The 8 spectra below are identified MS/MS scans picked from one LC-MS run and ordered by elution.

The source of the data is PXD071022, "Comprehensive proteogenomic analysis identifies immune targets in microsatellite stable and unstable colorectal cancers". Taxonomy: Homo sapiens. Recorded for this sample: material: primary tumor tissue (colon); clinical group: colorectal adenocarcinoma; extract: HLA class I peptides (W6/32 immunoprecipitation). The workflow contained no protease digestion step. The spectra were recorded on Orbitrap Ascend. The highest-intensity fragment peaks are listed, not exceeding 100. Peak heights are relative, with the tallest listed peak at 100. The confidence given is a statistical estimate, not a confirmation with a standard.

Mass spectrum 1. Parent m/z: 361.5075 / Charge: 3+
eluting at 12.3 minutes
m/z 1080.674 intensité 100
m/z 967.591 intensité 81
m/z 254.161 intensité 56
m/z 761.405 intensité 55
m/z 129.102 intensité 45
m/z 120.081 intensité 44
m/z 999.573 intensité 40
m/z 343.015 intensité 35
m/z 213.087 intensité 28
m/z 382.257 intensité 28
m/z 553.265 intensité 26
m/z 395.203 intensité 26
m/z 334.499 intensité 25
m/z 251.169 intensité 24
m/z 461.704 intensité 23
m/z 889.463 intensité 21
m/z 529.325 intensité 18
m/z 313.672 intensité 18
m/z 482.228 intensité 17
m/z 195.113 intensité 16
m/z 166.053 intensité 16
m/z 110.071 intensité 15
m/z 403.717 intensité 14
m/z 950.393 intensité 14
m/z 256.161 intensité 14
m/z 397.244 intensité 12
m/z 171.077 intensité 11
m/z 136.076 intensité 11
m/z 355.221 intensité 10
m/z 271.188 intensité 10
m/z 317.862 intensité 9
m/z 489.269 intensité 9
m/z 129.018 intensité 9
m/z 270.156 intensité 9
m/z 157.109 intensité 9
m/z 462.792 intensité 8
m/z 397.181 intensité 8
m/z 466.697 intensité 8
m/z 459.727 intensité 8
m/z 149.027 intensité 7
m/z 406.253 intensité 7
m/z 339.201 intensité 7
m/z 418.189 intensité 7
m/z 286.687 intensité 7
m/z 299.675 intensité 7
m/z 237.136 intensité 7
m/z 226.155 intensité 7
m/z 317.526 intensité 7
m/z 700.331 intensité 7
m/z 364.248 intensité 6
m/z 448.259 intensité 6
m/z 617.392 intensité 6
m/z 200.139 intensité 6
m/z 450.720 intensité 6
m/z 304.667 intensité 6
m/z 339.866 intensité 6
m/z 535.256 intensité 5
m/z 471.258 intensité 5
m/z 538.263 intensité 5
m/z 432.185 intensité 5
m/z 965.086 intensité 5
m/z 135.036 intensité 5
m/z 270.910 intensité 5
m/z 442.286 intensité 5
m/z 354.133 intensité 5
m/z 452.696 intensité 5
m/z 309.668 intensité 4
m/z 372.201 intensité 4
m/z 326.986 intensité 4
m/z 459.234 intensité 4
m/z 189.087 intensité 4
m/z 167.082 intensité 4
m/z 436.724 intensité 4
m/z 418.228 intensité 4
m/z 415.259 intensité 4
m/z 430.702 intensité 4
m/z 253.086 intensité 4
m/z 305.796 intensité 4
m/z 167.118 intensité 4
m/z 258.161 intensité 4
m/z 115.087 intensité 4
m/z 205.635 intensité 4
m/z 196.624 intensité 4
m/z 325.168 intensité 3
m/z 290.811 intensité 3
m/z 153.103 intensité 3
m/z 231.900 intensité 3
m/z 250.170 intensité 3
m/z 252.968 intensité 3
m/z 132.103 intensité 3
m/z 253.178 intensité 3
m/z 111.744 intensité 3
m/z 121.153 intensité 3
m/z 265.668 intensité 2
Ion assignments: 254.161: b(2), 395.203: b(6)^2+, 313.672: b(5)^2+, 166.053: y(1), 136.076: imm(Y), 270.156: b(4)^2+, 237.136: b(2)-17, 450.720: b(7)-17^2+, 304.667: b(5)-18^2+, 459.234: b(7)^2+, 205.635: b(3)^2+
Proposed sequence: RPRESYQM(ox) (fairly confident, 90%)
Formula: C44H71N15O15S; Matched intensity: 14%; Bonds covered: 6 of 7; Source protein: Disintegrin and metalloproteinase domain-containing protein 10 (ADAM10, O14672); Observed mass: 1081.501 Da
Probable second peptide in the scan: RPKFAKTSM(ox) (3+, m/z 361.20): 253.086: y(2), 354.133: y(3), 382.257: b(3), 482.228: y(4), 529.325: b(4), 553.265: y(5), 700.331: y(6)

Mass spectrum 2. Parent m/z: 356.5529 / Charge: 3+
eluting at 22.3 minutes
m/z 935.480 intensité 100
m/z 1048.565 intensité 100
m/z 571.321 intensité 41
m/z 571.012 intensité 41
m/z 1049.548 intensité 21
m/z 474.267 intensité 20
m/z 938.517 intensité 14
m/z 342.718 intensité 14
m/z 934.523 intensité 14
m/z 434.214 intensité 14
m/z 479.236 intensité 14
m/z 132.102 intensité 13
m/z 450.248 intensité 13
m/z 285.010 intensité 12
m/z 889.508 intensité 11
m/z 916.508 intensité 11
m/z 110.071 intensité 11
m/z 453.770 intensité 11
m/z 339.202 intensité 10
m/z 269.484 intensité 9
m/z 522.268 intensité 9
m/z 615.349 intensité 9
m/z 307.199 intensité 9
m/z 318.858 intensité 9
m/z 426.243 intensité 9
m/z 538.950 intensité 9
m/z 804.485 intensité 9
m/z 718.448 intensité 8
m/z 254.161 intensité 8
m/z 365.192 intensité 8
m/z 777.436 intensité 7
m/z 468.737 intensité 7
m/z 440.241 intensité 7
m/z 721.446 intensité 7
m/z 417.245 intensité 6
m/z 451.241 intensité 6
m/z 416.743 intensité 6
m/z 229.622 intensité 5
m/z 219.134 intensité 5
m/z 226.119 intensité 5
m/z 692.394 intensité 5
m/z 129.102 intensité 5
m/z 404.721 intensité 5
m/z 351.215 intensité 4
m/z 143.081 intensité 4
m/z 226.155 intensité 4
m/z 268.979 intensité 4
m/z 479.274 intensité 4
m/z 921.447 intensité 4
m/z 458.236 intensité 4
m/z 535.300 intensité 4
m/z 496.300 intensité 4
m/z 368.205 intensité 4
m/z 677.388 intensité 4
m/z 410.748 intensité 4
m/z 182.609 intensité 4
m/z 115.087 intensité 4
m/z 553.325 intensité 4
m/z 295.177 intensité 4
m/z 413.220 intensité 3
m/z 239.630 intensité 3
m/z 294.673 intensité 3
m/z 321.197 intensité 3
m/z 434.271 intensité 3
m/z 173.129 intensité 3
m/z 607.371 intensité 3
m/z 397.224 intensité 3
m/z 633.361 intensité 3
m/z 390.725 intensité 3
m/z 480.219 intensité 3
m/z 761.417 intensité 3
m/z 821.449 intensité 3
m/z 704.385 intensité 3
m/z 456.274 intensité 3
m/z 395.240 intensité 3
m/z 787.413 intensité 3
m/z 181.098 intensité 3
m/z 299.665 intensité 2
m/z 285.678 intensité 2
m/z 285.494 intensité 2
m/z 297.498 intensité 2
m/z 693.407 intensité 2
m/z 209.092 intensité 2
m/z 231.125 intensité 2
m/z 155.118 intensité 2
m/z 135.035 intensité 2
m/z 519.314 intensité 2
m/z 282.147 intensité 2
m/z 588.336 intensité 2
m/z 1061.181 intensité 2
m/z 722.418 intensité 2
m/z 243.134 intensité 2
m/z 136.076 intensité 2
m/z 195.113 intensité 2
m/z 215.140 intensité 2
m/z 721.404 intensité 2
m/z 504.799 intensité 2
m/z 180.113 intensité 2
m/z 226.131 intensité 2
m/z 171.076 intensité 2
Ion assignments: 132.102: y(1), 254.161: b(2), 219.134: y(2), 351.215: b(3), 456.274: y(8)^2+
Proposed sequence: RPPRRVSSL (fairly confident, 90%)
Formula: C45H82N18O12; Matched intensity: 4%; Bonds covered: 5 of 8; Source protein: Neuronal PAS domain-containing protein 2 (NPAS2, Q99743); Observed mass: 1066.637 Da
Probable second peptide in the scan: QPRNPGREL (3+, m/z 356.20): 226.119: b(2), 417.245: y(3), 474.267: y(4), 571.321: y(5), 935.480: b(8), 938.517: y(8)

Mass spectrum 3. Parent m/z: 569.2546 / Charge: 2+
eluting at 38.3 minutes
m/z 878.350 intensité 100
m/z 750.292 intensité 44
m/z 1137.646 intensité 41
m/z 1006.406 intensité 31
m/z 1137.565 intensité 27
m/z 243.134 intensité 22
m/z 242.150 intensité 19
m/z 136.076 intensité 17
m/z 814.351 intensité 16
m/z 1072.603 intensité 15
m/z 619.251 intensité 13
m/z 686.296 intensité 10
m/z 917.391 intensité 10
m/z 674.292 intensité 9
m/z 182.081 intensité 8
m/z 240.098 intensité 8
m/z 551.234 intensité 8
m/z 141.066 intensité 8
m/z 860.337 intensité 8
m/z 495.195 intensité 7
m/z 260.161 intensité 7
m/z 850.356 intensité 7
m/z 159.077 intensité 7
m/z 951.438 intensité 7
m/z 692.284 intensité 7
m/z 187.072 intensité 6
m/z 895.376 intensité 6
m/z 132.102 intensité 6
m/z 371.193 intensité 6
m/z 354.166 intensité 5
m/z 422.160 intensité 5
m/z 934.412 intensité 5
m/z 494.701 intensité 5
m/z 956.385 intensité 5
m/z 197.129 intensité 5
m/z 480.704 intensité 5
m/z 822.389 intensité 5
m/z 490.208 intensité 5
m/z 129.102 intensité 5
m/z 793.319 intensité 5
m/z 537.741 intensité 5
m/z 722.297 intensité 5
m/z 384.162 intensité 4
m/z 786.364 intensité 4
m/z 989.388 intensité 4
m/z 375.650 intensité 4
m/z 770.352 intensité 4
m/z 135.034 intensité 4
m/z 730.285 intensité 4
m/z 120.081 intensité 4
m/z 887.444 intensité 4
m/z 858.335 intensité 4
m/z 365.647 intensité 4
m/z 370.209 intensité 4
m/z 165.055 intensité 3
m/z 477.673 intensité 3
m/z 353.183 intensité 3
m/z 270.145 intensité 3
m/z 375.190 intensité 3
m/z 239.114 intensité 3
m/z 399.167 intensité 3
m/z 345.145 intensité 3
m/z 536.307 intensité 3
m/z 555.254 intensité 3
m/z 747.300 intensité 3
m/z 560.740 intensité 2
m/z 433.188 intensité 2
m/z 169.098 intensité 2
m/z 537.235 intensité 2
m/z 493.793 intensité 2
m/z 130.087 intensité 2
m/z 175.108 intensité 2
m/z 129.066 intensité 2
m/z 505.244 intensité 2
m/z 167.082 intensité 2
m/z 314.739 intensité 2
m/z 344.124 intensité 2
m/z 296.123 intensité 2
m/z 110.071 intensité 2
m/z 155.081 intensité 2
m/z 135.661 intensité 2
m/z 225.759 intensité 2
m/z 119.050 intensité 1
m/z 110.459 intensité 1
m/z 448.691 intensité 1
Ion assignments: 878.350: b(7), 750.292: b(6), 1006.406: b(8), 243.134: y(2)-17, 242.150: y(2)-18, 814.351: b(7)-64, 619.251: b(5), 686.296: b(6)-64, 860.337: b(7)-18, 495.195: b(8)-17^2+, 260.161: y(2), 850.356: a(7), 159.077: a(2), 951.438: y(7), 187.072: b(2), 132.102: y(1), 371.193: y(3)-17, 934.412: y(7)-17, 494.701: b(8)-18^2+, 490.208: b(4), 722.297: a(6), 989.388: b(8)-17, 375.650: b(6)^2+, 887.444: y(7)-64, 370.209: y(3)-18, 555.254: b(5)-64, 560.740: parent-17^2+, 433.188: EM(ox)R internal
Proposed sequence: GEM(ox)REMQQL (confident, 99%)
Formula: C44H76N14O17S2; Matched intensity: 54%; Bonds covered: 6 of 8; Source protein: Structural maintenance of chromosomes protein 3 (SMC3, Q9UQE7); Observed mass: 1136.495 Da

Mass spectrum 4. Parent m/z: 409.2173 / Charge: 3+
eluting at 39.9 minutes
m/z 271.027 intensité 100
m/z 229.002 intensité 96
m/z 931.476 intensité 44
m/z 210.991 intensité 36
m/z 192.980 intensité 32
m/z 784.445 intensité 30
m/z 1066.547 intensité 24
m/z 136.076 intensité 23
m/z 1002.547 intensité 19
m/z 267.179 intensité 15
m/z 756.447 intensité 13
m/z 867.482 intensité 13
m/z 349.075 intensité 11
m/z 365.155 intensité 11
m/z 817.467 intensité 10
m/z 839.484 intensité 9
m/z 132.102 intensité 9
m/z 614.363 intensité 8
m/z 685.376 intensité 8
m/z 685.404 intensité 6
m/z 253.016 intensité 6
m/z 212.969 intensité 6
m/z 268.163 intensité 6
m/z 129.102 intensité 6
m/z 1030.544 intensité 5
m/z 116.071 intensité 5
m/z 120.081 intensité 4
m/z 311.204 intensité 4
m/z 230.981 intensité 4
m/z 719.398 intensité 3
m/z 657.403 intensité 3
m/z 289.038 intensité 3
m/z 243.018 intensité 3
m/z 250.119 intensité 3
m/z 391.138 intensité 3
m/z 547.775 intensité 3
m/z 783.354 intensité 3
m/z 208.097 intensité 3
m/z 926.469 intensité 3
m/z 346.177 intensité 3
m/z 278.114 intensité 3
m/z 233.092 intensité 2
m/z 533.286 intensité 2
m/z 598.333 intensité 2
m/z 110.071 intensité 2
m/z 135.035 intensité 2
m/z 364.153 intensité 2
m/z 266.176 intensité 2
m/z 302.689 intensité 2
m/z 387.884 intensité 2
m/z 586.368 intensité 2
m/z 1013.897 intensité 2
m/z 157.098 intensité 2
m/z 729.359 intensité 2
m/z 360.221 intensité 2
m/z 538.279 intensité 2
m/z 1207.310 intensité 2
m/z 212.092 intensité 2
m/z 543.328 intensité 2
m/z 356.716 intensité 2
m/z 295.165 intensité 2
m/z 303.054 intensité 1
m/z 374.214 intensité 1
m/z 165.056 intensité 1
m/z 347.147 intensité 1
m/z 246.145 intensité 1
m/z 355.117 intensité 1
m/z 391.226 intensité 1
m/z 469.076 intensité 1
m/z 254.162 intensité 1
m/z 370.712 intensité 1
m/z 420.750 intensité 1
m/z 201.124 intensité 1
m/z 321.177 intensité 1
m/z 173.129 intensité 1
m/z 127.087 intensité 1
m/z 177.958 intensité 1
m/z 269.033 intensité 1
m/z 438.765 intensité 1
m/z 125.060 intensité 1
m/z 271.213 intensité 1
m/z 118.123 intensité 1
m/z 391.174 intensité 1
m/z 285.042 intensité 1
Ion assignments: 931.476: b(8), 784.445: b(7), 136.076: imm(Y), 756.447: a(7), 867.482: b(8)-64, 132.102: y(1), 685.376: b(6), 1030.544: b(9)-64, 547.775: b(9)^2+, 387.884: parent-64^3+, 295.165: y(2), 254.162: b(2)
Proposed sequence: RPRSSTVM(ox)YI (confident, 99%)
Formula: C52H88N16O16S; Matched intensity: 23%; Bonds covered: 5 of 9; Source protein: Endoplasmic reticulum lectin 1 (ERLEC1, Q96DZ1); Observed mass: 1224.630 Da

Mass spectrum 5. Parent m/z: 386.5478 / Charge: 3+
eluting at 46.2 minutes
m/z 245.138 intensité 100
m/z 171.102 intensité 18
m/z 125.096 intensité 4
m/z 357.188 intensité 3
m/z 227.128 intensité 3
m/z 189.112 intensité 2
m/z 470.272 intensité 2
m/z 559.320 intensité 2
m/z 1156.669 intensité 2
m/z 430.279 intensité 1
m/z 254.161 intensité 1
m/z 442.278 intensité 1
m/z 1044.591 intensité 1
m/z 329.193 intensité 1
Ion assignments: 357.188: b(3), 227.128: b(4)-17^2+, 470.272: b(4), 559.320: y(5), 430.279: y(4), 442.278: a(4), 329.193: a(3)
Proposed sequence: REALEEARAL (fairly confident, 90%)
Formula: C48H84N16O17; Matched intensity: 9%; Bonds covered: 4 of 9; Source protein: Necdin (NDN, Q99608); Observed mass: 1156.622 Da

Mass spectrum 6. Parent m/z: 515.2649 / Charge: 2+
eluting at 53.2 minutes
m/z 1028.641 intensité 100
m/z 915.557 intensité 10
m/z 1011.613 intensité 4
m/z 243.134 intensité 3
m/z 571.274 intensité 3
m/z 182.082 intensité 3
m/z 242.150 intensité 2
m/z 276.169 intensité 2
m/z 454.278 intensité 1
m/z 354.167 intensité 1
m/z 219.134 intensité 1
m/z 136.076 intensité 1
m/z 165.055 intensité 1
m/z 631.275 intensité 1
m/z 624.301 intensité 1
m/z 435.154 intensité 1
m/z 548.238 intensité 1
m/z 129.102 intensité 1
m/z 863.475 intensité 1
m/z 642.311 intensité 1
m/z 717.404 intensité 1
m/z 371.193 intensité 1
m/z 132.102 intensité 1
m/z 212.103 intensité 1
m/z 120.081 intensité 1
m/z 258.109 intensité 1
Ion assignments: 243.134: y(2)-17, 571.274: b(5), 242.150: y(2)-18, 354.167: b(3)-17, 624.301: b(6)-18, 642.311: b(6), 371.193: b(3), 132.102: y(1), 258.109: b(2)
Proposed sequence: QEIAEAQQL (fairly confident, 90%)
Formula: C43H72N12O17; Matched intensity: 10%; Bonds covered: 5 of 8; Source protein: Coatomer subunit alpha (COPA, P53621); Observed mass: 1028.515 Da

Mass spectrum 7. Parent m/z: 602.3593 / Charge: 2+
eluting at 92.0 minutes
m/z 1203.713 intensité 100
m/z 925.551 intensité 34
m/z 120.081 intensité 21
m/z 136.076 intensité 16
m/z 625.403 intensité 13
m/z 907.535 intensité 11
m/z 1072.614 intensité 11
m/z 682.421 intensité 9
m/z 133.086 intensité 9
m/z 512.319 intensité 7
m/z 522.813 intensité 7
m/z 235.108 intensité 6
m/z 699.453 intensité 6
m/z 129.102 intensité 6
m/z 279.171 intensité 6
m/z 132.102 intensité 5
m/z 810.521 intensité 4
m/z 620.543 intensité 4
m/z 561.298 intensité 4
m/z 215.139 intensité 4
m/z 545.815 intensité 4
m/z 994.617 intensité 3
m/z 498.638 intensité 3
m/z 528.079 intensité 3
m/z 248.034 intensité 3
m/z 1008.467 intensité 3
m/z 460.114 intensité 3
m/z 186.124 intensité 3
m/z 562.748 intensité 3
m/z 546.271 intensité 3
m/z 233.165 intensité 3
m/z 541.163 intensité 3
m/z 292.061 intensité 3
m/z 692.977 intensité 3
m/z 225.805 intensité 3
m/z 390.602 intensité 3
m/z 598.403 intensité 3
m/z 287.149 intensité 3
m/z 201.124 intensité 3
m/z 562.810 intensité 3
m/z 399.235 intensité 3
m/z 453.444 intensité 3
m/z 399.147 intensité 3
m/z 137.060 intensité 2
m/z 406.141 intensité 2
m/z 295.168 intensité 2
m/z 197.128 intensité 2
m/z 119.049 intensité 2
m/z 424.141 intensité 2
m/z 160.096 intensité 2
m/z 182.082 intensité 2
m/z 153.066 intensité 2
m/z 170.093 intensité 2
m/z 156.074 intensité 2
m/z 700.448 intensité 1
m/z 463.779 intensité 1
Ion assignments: 1203.713: parent, 925.551: b(8), 120.081: imm(F), 625.403: b(5), 907.535: b(8)-18, 1072.614: b(9), 682.421: b(6), 512.319: b(4), 279.171: y(2), 132.102: y(1), 810.521: b(7), 561.298: y(5)-18, 399.235: b(3)
Proposed sequence: RELLLGKDFL (confident, 99%)
Formula: C56H94N14O15; Matched intensity: 60%; Bonds covered: 7 of 9; Source protein: Zinc finger protein 264 (ZNF264, O43296); Observed mass: 1202.704 Da

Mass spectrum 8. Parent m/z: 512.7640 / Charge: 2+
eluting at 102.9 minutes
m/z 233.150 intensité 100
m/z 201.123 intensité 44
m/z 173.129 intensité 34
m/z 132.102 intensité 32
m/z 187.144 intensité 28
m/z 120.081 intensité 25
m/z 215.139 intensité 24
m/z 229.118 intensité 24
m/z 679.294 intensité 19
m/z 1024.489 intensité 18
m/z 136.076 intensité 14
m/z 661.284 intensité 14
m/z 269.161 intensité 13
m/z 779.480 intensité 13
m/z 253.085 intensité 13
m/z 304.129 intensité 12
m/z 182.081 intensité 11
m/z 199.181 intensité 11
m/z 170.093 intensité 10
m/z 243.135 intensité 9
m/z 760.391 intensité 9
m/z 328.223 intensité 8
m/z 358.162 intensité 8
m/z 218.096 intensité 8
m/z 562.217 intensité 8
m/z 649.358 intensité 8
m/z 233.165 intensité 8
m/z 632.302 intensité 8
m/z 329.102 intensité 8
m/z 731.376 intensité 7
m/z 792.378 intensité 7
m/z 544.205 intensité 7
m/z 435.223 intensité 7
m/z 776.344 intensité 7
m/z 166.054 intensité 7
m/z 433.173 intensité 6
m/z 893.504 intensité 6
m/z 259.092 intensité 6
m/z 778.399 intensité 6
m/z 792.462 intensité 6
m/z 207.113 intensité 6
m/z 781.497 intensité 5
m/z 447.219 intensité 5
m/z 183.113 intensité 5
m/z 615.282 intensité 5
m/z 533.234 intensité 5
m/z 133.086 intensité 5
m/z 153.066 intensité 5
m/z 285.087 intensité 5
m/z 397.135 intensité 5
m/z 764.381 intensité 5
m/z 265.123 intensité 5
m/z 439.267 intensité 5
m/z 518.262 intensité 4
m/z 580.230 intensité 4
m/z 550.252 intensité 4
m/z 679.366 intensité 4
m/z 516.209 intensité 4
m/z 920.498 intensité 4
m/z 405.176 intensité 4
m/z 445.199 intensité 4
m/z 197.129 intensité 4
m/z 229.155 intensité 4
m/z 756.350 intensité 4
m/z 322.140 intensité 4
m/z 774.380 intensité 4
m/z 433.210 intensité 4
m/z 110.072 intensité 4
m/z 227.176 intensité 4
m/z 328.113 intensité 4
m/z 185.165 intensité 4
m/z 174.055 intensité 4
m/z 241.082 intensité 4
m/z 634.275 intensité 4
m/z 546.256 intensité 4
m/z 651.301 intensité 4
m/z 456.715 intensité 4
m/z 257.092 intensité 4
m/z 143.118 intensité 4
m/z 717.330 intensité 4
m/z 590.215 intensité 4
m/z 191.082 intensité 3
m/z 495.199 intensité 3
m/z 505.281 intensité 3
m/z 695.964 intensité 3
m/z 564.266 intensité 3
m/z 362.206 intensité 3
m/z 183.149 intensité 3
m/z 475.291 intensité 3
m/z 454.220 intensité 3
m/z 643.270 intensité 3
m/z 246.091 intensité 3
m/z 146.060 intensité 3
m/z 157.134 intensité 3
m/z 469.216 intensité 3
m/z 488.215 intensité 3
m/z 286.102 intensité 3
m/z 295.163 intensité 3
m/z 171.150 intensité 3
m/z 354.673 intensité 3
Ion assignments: 233.150: y(2), 201.123: a(2), 132.102: y(1), 120.081: imm(F), 215.139: y(2)-18, 229.118: b(2), 679.294: b(6), 661.284: b(6)-18, 304.129: SSF-18 internal, 328.223: y(3)-18, 358.162: b(3), 649.358: y(6)-18, 792.378: b(7), 435.223: SSFL internal, 778.399: y(7)-18, 764.381: a(7), 322.140: SSF internal, 651.301: a(6), 362.206: FLT internal, 475.291: y(4)-18
Proposed sequence: VEESSFLTL (confident, 99%)
Formula: C46H73N9O17; Matched intensity: 42%; Bonds covered: 5 of 8; Source protein: Nck-associated protein 1-like (NCKAP1L, P55160); Observed mass: 1023.513 Da